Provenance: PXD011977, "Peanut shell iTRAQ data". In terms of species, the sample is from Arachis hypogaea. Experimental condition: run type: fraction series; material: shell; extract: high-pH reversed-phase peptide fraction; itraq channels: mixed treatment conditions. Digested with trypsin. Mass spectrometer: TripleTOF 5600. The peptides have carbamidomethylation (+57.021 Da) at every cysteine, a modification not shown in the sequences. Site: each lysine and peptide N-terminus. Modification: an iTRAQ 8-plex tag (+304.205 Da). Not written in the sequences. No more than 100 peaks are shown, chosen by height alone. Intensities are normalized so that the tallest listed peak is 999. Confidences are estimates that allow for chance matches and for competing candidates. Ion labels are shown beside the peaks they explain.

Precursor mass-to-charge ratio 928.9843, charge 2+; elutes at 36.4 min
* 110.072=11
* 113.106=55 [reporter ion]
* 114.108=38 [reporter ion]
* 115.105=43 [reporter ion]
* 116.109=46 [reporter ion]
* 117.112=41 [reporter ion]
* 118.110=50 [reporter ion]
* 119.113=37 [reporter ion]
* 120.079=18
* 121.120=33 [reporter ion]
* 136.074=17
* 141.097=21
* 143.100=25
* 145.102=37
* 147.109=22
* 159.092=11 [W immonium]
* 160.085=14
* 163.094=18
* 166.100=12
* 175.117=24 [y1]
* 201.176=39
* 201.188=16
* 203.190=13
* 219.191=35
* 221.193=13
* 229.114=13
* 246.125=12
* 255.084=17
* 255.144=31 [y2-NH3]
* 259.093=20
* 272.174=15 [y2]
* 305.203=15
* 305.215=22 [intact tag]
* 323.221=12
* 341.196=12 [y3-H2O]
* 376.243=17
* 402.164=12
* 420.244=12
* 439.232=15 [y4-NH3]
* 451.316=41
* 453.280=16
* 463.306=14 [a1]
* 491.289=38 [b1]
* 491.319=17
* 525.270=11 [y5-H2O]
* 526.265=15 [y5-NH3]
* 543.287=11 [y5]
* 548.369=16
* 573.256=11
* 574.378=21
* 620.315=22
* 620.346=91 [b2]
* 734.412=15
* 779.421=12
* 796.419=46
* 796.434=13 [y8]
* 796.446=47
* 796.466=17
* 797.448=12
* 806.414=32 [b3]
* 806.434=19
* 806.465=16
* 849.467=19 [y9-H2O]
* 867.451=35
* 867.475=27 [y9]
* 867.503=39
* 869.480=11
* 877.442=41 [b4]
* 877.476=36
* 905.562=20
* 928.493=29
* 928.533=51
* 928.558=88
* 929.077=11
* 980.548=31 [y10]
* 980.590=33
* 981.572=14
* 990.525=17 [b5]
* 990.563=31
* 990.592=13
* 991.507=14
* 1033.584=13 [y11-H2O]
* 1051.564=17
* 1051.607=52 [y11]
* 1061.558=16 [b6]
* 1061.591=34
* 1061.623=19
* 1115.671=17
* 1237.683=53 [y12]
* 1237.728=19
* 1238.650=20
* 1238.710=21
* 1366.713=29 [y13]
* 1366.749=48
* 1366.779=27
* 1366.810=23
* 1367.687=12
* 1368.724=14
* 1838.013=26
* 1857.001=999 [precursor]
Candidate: WEWAIAPGVSPSPR, probability 99%
Modifications: only the fixed ones
Mass error: -18.7 ppm
Explained intensity: 57%
Backbone bonds with an ion: 9 of 13
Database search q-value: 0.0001
Measured neutral mass: 1855.954 Da
Order taken from the database: P7-V9, S10-S12